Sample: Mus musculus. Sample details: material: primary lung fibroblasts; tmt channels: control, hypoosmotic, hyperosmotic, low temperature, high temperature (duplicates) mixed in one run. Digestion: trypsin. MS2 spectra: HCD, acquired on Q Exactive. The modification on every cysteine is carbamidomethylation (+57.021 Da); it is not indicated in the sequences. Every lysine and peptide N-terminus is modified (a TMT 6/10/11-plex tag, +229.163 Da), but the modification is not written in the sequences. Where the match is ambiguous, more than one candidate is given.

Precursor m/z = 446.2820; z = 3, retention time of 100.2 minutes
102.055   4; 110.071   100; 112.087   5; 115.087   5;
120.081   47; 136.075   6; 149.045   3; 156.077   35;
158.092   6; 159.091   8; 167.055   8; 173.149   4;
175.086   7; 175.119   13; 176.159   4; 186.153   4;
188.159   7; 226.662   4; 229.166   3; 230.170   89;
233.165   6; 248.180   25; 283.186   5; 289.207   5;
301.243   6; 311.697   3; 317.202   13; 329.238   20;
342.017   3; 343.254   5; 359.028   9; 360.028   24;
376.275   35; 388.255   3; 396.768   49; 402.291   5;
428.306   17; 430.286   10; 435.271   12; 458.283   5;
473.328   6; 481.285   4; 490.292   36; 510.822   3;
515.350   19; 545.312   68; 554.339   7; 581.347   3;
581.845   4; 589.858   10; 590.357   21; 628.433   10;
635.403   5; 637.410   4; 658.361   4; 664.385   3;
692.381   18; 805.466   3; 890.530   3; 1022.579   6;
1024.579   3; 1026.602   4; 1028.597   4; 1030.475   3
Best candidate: SIDFLRK
Confidence: 99%
Modifications: only the fixed ones; Formula: C56[13C]8H107N13[15N]2O15; Mass error: -2.9 ppm; Matched intensity: 45%; Bonds covered: 6 of 6; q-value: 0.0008; From protein: Circadian locomoter output cycles protein kaput (Clock, O08785); Location: 77-83; Species: Mus musculus; Measured neutral mass: 1335.824 Da
Assignments:
102.055   4 "?"; 110.071   100 "?"; 112.087   5 "imm R-NH3"; 115.087   5 "?";
120.081   47 "imm F"; 136.075   6 "?"; 149.045   3 "?"; 156.077   35 "?";
158.092   6 "?"; 159.091   8 "?"; 167.055   8 "?"; 173.149   4 "?";
175.086   7 "?"; 175.119   13 "?"; 176.159   4 "?"; 186.153   4 "?";
188.159   7 "?"; 226.662   4 "?"; 229.166   3 "?"; 230.170   89 "whole tag";
233.165   6 "?"; 248.180   25 "?"; 283.186   5 "?"; 289.207   5 "a1+";
301.243   6 "?"; 311.697   3 "?"; 317.202   13 "b1+"; 329.238   20 "?";
342.017   3 "?"; 343.254   5 "?"; 359.028   9 "?"; 360.028   24 "?";
376.275   35 "y1+"; 388.255   3 "y4-NH3++"; 396.768   49 "y4++"; 402.291   5 "a2+";
428.306   17 "?"; 430.286   10 "b2+"; 435.271   12 "?"; 458.283   5 "?";
473.328   6 "?"; 481.285   4 "b6++"; 490.292   36 "?"; 510.822   3 "y6++";
515.350   19 "y2-NH3+"; 545.312   68 "b3+"; 554.339   7 "?"; 581.347   3 "?";
581.845   4 "?"; 589.858   10 "?"; 590.357   21 "?"; 628.433   10 "y3-NH3+";
635.403   5 "?"; 637.410   4 "?"; 658.361   4 "?"; 664.385   3 "a4+";
692.381   18 "b4+"; 805.466   3 "b5+"; 890.530   3 "y5-NH3+"; 1022.579   6 "?";
1024.579   3 "?"; 1026.602   4 "?"; 1028.597   4 "?"; 1030.475   3 "?"